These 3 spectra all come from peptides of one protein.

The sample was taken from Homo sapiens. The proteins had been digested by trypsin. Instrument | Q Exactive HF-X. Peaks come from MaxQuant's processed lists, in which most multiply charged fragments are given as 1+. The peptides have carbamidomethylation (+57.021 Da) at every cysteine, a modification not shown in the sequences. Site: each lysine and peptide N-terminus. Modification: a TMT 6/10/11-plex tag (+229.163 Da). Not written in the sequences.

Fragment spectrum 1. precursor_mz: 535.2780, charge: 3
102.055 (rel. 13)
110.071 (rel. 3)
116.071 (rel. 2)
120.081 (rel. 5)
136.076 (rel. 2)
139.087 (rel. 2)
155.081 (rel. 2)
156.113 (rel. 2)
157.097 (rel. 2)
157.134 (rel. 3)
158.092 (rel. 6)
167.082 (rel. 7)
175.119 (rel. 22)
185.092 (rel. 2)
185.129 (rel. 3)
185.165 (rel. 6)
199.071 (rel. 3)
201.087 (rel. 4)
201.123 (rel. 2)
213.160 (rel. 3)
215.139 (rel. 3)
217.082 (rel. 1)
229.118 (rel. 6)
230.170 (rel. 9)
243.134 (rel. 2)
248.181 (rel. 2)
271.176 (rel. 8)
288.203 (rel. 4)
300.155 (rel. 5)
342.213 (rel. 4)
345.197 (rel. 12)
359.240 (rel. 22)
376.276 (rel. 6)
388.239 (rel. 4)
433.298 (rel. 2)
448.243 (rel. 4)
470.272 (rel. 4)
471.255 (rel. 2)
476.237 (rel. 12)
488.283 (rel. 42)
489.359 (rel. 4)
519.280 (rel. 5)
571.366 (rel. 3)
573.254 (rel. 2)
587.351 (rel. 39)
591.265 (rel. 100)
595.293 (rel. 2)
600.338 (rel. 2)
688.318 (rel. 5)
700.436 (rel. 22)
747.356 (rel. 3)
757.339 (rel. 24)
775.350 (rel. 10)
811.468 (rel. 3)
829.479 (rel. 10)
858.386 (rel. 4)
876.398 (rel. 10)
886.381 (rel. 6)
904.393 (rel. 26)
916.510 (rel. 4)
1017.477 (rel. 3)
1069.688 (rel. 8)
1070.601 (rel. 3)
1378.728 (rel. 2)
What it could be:
  DMDPSELVEALR [99%]
Peak assignments: [(102.055, "immonium E"), (157.097, "int(PS-CO)"), (157.134, "int(AL-CO)"), (158.092, "y1-NH3"), (167.082, "int(PS-H2O)"), (175.119, "y1"), (185.092, "int(PS)"), (185.129, "int(AL)"), (185.165, "int(LV-CO)"), (199.071, "int(SE-H2O)"), (201.087, "int(EA)"), (201.123, "int(VE-CO)"), (213.160, "int(LV)"), (215.139, "int(EL-CO)"), (217.082, "int(SE)"), (229.118, "int(VE)"), (230.170, "intact tag"), (243.134, "int(EL)"), (271.176, "y2-NH3"), (288.203, "y2"), (300.155, "int(VEA)"), (342.213, "y3-NH3"), (345.197, "b1"), (359.240, "y3"), (448.243, "a2"), (470.272, "y4-H2O"), (471.255, "y4-NH3"), (476.237, "b2"), (488.283, "y4"), (573.254, "b3-H2O"), (587.351, "y5"), (591.265, "b3"), (688.318, "b4"), (700.436, "y6"), (747.356, "a5"), (757.339, "b5-H2O"), (775.350, "b5"), (811.468, "y7-H2O"), (829.479, "y7"), (876.398, "a6"), (886.381, "b6-H2O"), (904.393, "b6"), (916.510, "y8"), (1017.477, "b7")]

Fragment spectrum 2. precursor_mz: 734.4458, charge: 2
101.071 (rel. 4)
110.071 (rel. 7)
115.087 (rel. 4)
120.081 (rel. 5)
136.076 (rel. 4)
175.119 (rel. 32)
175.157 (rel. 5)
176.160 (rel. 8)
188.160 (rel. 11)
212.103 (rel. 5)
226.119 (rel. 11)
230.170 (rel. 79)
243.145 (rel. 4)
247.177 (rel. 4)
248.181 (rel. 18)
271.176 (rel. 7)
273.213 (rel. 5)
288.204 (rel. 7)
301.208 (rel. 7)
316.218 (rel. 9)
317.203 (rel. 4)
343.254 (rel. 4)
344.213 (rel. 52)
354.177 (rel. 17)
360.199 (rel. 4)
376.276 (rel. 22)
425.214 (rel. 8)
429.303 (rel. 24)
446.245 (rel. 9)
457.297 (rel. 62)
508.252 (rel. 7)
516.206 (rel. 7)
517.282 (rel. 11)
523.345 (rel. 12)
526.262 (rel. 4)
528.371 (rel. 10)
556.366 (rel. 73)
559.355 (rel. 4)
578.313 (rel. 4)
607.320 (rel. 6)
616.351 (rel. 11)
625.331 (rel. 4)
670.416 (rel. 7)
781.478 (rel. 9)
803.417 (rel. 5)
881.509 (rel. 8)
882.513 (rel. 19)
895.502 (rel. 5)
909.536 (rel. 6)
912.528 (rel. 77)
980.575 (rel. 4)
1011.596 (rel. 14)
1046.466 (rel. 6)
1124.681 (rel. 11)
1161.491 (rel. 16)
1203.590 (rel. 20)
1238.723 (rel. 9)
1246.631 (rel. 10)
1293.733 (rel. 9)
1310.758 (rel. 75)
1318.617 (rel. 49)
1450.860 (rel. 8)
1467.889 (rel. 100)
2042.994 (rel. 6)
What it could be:
  NLVPQQATVIR [99%]
Peak assignments: [(101.071, "immonium Q"), (175.119, "y1"), (230.170, "intact tag"), (271.176, "y2-NH3"), (288.204, "y2"), (316.218, "a1"), (344.213, "b1"), (354.177, "int(PQQ)"), (425.214, "int(PQQA)"), (429.303, "a2"), (457.297, "b2"), (526.262, "int(PQQAT)"), (528.371, "a3"), (556.366, "b3"), (559.355, "y5"), (625.331, "int(PQQATV)"), (781.478, "b5"), (895.502, "y8-NH3"), (909.536, "b6"), (912.528, "y8"), (980.575, "b7"), (1011.596, "y9"), (1124.681, "y10"), (1467.889, "p")]

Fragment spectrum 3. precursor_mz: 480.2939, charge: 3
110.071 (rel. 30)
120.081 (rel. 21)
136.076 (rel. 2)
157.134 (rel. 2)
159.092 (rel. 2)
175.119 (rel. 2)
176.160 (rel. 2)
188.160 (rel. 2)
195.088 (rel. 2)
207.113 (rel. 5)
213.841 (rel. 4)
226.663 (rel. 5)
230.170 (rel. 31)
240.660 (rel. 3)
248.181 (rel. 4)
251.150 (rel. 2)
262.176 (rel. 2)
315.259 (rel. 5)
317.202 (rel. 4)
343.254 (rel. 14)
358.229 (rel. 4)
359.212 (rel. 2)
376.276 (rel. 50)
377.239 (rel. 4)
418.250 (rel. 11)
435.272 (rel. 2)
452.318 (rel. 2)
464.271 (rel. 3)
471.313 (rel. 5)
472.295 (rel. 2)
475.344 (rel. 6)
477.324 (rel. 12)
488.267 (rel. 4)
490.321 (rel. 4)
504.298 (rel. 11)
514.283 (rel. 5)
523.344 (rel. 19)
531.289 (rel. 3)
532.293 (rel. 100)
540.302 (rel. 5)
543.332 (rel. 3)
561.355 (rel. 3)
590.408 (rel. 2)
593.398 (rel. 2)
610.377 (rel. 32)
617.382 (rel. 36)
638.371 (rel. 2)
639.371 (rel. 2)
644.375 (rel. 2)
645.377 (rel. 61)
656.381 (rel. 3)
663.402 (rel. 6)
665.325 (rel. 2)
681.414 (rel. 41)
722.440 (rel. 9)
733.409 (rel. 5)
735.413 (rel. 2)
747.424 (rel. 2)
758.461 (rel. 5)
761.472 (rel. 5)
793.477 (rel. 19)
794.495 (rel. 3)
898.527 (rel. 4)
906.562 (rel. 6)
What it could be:
  STNIIASFK [99%]
Peak assignments: [(120.081, "immonium F"), (230.170, "intact tag"), (262.176, "y2++"), (317.202, "b1"), (376.276, "y1"), (418.250, "b2"), (504.298, "a3"), (514.283, "b3-H2O"), (523.344, "y2"), (532.293, "b3"), (610.377, "y3"), (617.382, "a4"), (645.377, "b4"), (663.402, "y4-H2O"), (681.414, "y4"), (758.461, "b5"), (794.495, "y5"), (898.527, "b7-H2O")]

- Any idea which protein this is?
  Potassium-transporting ATPase alpha chain 1 (ATP4A, P20648).

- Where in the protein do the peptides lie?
  STNIIASFK (165-173), NLVPQQATVIR (174-184), DMDPSELVEALR (683-694).

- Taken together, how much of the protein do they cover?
  Coverage: 32 of 1035 residues, 3%.